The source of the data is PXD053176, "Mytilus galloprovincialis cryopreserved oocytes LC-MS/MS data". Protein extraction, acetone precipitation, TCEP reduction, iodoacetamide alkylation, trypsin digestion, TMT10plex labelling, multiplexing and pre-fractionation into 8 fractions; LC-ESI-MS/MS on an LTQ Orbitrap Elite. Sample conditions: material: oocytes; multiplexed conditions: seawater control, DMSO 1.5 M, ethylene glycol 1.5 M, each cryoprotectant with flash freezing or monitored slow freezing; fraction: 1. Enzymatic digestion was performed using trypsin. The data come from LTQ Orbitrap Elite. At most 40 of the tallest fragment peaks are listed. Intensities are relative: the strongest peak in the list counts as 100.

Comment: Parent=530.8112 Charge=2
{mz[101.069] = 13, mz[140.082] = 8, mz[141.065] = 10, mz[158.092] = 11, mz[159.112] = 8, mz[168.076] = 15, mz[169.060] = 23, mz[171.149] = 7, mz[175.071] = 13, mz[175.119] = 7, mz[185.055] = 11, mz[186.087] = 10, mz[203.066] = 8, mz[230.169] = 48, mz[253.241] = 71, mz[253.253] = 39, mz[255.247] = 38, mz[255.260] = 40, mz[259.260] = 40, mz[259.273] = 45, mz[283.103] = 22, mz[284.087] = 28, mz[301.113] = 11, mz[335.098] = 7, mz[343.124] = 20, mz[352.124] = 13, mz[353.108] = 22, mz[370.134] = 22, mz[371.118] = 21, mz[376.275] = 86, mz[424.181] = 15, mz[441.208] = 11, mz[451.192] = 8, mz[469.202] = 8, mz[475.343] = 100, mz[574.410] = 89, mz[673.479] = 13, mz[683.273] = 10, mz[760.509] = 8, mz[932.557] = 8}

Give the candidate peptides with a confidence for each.
QGDSVVVK(+229.16) (confident)

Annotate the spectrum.
101.069 = a1, 158.092 = a2, 168.076 = b2-H2O, 169.060 = b2-NH3, 175.071 = int DS-CO, 185.055 = int DS-H2O, 186.087 = b2, 203.066 = int DS, 230.169 = cleaved tag, 283.103 = b3-H2O, 284.087 = b3-NH3, 301.113 = b3, 370.134 = b4-H2O, 371.118 = b4-NH3, 376.275 = y1, 469.202 = b5-H2O, 475.343 = y2, 574.410 = y3, 673.479 = y4, 760.509 = y5, 932.557 = y7

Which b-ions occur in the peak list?
b2 and b3.

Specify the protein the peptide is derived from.
Neutral ceramidase (MGAL_10B062732, A0A8B6BSA5), residues 606 to 613.

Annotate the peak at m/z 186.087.
m/z 186.087 represents b2, namely the first 2 residues (QG), charge 1+.

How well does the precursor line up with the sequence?
Expected m/z 530.8136; deviation -4.6 ppm.